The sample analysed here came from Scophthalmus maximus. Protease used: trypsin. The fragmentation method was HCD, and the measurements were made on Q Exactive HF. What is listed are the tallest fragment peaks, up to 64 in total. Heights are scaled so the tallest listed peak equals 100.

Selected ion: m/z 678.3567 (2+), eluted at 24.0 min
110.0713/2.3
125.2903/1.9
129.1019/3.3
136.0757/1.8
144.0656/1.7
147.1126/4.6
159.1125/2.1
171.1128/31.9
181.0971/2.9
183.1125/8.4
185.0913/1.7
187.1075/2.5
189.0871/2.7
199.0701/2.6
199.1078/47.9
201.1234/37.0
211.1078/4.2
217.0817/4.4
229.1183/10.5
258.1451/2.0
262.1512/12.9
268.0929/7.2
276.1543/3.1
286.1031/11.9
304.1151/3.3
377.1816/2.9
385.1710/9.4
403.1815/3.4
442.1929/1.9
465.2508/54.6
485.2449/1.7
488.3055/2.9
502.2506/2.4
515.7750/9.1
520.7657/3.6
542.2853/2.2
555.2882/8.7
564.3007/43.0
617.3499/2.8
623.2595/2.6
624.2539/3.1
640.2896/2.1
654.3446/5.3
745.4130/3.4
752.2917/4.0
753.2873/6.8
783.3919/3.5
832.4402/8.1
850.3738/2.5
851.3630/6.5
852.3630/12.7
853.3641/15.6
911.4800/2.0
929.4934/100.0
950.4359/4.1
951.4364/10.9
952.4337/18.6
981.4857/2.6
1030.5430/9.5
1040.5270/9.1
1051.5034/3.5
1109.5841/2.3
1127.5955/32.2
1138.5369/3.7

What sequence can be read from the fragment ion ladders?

The precursor is at m/z 678.3567, its charge is 2+, and its neutral mass is 1354.699 Da.

The y-ion series, read from the C-terminus, with a start of 19.018 (water plus a proton):
y1 147.1126: +128.0948 = K
y2 276.1543: +129.0417 = E
y4 488.3055: +212.1512 = a gap that may be L/I + V (this step gives no order)
y5 617.3499: +129.0444 = E
y6 745.4130: +128.0631 = Q
y7 832.4402: +87.0272 = S
y8 929.4934: +97.0532 = P
y9 1030.5430: +101.0496 = T
y10 1127.5955: +97.0525 = P
Delta mass, final y ion to intact peptide (MH+): 228.11 = a gap that may be D + L/I, or E + V, or M + P (this step gives no order)

With a proton (1.007) as the starting point, the b ladder from the N-terminus reads:
b2 229.1183: +228.1110 = a gap that may be D + L/I, or E + V, or M + P (this step gives no order)
b? 981.4857: +752.3674 = a gap of unknown composition
End of the b ladder to MH+ - H2O: 356.21 = a gap of unknown composition

The complement of y 488.3055 lies 113.08 from b 981.4857: L/I
The complement of y 276.1543 lies 99.07 from b 981.4857: V

Together the steps give [228.1110 Da]PTPSQELVEK, with each open stretch written as its mass. Each L may be isoleucine.

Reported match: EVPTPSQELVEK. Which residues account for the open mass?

228.1110 = EV (calculated 228.111)
Its calculated mass is 1354.698 Da, and the precursor gives 1354.699.

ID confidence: 99%
Peak annotations: y1 = 147.1126, y2 = 276.1543, y4 = 488.3055, y5 = 617.3499, y6 = 745.4130, y7 = 832.4402, y8 = 929.4934, y8 2+ = 465.2508, y9 = 1030.5430, y9 2+ = 515.7750, y10 = 1127.5955, y10 2+ = 564.3007, b2 = 229.1183, b9 = 981.4857, y1-H2O = 129.1019, y2-H2O = 258.1451, y8-H2O = 911.4800, y10-H2O = 1109.5841, b2-H2O = 211.1078, a2 = 201.1234, internal-PT-CO = 171.1128, internal-PT-H2O = 181.0971, internal-PS = 185.0913, internal-PT = 199.1078, internal-PSQE = 442.1929, internal-PTPSQE = 640.2896, internal-PSQELV = 654.3446